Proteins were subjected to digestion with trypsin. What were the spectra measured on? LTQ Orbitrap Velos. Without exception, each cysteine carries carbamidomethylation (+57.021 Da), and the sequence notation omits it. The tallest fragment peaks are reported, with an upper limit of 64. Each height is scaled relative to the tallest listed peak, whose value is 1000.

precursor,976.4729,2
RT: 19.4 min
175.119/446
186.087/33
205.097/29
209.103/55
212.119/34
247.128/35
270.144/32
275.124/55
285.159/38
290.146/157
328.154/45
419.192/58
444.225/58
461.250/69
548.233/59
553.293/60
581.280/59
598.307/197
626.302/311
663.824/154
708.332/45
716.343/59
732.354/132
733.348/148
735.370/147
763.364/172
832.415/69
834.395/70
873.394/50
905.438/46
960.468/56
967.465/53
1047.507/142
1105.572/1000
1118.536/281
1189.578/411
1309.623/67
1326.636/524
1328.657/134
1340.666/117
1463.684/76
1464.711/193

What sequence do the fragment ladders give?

The precursor ion at m/z 976.4729 carries charge 2+, so its neutral mass is 1950.931 Da.

From a start of water plus a proton (19.018), the y ions read from the C-terminal end:
y1 175.119: +156.101 = R
y2 290.146: +115.027 = D
y3 419.192: +129.046 = E
y4 548.233: +129.041 = E
y6 733.348: +185.115 = maybe G + K; order not shown
y7 832.415: +99.067 = V
y8 960.468: +128.053 = Q
y9 1047.507: +87.039 = S
y10 1118.536: +71.029 = A
y11 1189.578: +71.042 = A
y12 1326.636: +137.058 = H
y13 1463.684: +137.048 = H
Step from the final y ion to the whole peptide (MH+): 488.25 = unidentified residues

Take a proton (1.007) as the start and read the b series from the N-terminus:
b2 205.097: +204.090 = maybe F + G; order not shown
b? 626.302: +421.205 = unidentified residues
b? 763.364: +137.062 = H
b? 834.395: +71.031 = A
b? 905.438: +71.043 = A

Between the cleavages of b 205.097 and y 1463.684, by the precursor mass: 284.16 = maybe Q + R; order not shown

These singly charged ions give only part of the sequence: {204.090}{284.16}HHAASQV{185.115}EEDR.

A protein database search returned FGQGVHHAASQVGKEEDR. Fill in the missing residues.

204.090 = FG (calculated 204.090)
284.16 = QGV (calculated 284.148)
185.115 = GK (calculated 185.116)
Calculated mass 1950.930 Da; observed 1950.931 Da.

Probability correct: 0.99
Interpreted peaks: [(175.119, "y1"), (186.087, "internal GQ"), (205.097, "b2"), (209.103, "internal HA"), (247.128, "internal HH-CO"), (275.124, "internal HH"), (290.146, "y2"), (419.192, "y3"), (548.233, "y4"), (598.307, "a6"), (626.302, "b6"), (663.824, "y12^2+"), (732.354, "y13^2+"), (733.348, "y6"), (735.370, "a7"), (763.364, "b7"), (832.415, "y7"), (834.395, "b8"), (905.438, "b9"), (960.468, "y8"), (967.465, "parent-H2O^2+"), (1047.507, "y9"), (1118.536, "y10"), (1189.578, "y11"), (1309.623, "y12-NH3"), (1326.636, "y12"), (1463.684, "y13")]